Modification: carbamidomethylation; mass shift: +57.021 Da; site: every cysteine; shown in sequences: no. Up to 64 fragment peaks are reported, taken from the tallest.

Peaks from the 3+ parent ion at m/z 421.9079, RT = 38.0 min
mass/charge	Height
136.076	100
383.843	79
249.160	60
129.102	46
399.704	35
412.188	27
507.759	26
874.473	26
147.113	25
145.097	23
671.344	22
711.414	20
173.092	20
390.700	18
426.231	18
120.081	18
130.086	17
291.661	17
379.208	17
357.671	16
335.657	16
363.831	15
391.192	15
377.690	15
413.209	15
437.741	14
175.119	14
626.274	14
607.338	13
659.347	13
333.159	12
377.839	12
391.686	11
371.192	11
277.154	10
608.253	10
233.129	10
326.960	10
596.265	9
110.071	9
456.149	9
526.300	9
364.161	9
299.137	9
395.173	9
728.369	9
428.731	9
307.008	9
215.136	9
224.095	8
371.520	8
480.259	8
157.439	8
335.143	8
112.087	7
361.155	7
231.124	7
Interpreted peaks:
147.113 → y1+ +K
526.300 → y4+ +HEI
711.414 → y6+ +GK
874.473 → y7+ +Y
437.741 → y7++
277.154 → b2+ +LY
129.102 → y1-H2O+
130.086 → y1-NH3+
249.160 → a2+
110.071 → immonium H
136.076 → immonium Y
Possible peptides: {"LYIYGKHEIK": "99%"}
Modifications: none; Monoisotopic mass: 1262.7023 Da; Share of listed intensity explained: 33%; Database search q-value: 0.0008; Protein match: N5-carboxyaminoimidazole ribonucleotide synthase (purK, A0ABM5LTJ5); Protein positions: 336-345; Organism: Bacillus atrophaeus

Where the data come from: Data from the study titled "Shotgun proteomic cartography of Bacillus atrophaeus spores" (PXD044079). Sample species: Bacillus atrophaeus ATCC 9372. Conditions of this sample: strain: ATCC 9372; material: spores; extract: SDS-PAGE single band, trypsin digest. Proteins were cut into peptides with trypsin. Instrument = Q Exactive HF.